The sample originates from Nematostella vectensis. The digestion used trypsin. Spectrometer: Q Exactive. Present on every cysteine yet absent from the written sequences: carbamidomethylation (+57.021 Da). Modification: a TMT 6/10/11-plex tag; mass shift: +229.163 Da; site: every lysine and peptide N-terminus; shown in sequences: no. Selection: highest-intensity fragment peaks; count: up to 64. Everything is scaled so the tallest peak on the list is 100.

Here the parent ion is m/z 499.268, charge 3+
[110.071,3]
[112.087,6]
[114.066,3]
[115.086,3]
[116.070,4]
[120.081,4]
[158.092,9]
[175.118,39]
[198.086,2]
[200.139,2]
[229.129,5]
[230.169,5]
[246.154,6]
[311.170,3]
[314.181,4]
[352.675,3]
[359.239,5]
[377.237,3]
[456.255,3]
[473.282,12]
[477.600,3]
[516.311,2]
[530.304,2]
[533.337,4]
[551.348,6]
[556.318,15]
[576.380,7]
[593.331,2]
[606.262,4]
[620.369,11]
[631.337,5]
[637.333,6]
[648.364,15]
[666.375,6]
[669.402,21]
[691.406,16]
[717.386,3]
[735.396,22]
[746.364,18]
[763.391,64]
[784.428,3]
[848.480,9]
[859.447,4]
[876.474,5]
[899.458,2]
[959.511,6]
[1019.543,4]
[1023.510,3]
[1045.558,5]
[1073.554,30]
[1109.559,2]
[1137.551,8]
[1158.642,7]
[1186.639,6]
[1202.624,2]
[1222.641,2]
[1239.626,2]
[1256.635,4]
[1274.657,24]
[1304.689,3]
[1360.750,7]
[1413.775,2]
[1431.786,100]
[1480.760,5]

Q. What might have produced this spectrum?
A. FRDDLM(ox)NIAR (confident)

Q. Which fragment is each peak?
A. 112.087 [imm. R-NH3], 120.081 [imm. F], 158.092 [y1-NH3], 175.118 [y1], 229.129 [y2-NH3], 230.169 [intact tag], 246.154 [y2], 359.239 [y3], 377.237 [b1], 456.255 [y4-NH3], 473.282 [y4], 516.311 [b2-NH3], 533.337 [b2], 556.318 [y5-CH4SO], 620.369 [a3], 631.337 [b3-NH3], 648.364 [b3], 669.402 [y6-CH4SO], 735.396 [a4], 746.364 [b4-NH3], 763.391 [b4], 784.428 [y7-CH4SO], 848.480 [a5], 859.447 [b5-NH3], 876.474 [b5], 899.458 [y8-CH4SO], 959.511 [b6-CH4SO], 1023.510 [b6], 1073.554 [b7-CH4SO], 1109.559 [a7], 1137.551 [b7], 1186.639 [b8-CH4SO]

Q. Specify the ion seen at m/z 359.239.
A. m/z 359.239 is y3: the last 3 residues (IAR), charge 1+.